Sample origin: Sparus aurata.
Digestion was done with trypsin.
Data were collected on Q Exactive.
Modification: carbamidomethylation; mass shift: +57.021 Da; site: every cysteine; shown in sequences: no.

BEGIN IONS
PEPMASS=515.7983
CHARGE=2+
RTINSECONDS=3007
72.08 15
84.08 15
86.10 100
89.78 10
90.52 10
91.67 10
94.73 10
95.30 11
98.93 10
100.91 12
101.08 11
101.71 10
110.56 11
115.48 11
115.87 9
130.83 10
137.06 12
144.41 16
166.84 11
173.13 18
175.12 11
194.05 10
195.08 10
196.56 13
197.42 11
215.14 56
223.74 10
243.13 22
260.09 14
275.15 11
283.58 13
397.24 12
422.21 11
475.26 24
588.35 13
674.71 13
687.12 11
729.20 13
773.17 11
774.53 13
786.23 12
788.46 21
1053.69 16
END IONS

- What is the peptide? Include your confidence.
  LESLITQAR (98%)

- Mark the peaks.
  175.12 -> y1, 475.26 -> y4, 588.35 -> y5, 788.46 -> y7, 243.13 -> b2, 215.14 -> a2, 86.10 -> L/I immonium